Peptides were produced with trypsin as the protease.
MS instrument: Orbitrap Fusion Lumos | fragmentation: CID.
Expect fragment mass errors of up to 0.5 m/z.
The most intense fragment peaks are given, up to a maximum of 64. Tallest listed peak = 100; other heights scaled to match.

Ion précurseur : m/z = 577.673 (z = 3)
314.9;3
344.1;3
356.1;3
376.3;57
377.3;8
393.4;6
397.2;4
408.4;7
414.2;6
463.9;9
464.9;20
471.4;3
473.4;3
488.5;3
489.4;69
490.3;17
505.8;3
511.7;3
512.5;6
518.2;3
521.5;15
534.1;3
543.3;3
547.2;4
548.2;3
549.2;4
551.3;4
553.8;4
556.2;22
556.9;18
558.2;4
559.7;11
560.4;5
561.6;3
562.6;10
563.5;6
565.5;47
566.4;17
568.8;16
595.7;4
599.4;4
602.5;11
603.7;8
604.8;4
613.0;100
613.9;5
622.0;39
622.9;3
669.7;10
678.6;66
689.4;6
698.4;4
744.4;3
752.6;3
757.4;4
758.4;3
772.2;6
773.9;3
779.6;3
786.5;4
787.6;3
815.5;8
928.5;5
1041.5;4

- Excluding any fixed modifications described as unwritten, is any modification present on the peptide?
  Yes, as follows: a TMT 6/10/11-plex tag on the N-terminus and a TMT 6/10/11-plex tag on K13.

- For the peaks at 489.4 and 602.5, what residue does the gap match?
  Delta = 113.1; match: leucine or isoleucine (L/I) (residue mass 113.1).

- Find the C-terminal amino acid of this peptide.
  Lysine, symbol K.

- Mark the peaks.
  b2: 344.1
y1: 376.3
y1 isotope: 377.3
b8++: 464.9
y2: 489.4
y2 isotope: 490.3
b4: 518.2
b10-H2O++: 556.2
b10++: 565.5
y3: 602.5
b11-H2O++: 613.0
b11++: 622.0
b12-H2O++: 669.7
b12++: 678.6
y4: 689.4
b6: 744.4
b7: 815.5
b8: 928.5

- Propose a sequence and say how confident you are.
  #1 [TMT6plex]-GGSSPEALNSLLK[TMT6plex] - 99%